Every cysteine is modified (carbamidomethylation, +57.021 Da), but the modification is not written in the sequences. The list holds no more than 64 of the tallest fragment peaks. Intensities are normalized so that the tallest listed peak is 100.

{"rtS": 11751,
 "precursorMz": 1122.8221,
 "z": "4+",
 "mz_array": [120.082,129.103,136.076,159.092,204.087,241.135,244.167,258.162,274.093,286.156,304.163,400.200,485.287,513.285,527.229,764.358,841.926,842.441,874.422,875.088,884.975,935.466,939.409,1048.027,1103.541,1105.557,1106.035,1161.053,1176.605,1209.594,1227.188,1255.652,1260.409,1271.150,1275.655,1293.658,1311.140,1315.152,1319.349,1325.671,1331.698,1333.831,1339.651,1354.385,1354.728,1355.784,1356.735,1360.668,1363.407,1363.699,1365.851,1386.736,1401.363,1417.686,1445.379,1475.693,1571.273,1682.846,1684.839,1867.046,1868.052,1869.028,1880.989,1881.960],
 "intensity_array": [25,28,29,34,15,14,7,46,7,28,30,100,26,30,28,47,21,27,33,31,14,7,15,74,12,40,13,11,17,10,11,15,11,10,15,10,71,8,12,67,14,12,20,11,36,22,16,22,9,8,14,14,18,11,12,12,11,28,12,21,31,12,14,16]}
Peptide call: WVNLPEESLLRPAYVVPWQDPWEPFYVAGGKVPTFDER isolated at M+1 (prob. 90%)
PTMs: none | Formula: C214H304N50O57 | Calculated monoisotopic mass: 4486.2426 Da | Share of listed intensity explained: 62% | Cleavages seen: 12 of 37 | Observed mass: 4487.259 Da (M+1 peak)
Identified fragments:
120.082	imm F
136.076	imm Y
159.092	imm W
258.162	a2+
286.156	b2+
304.163	y2+
400.200	b3+
485.287	a4+
513.285	b4+
527.229	internal-PWQD
764.358	y6+
841.926	y15++
874.422	y22+++
1048.027	y18++
1105.557	y10+
1161.053	y20-NH3++
1176.605	y11+
1275.655	y12+
1311.140	y22++
1325.671	y34+++
1360.668	y23++
1401.363	y36+++
1682.846	y15+
1867.046	b16+
1868.052	b16+ M+1

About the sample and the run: Taxon: Homo sapiens. The study compares the secreted proteins (secretome) of parental MDA-MB-231 breast cancer cells and a bone-tropic subclone (1833). Both were grown under normoxia or hypoxia for 24 h. Conditioned media were analysed by label-free proteomics (two repeats) and by SILAC with standard and reverse labelling (two repeats). Recorded for this sample: strain: MDA-MB-231 bone tropic 1833 subclone; material: conditioned medium (secretome); treatment: hypoxia (1% oxygen); time: 24 h; medium: serum-free DMEM; method: label-free. The protein sample was treated with trypsin for digestion. Ions fragmented via HCD.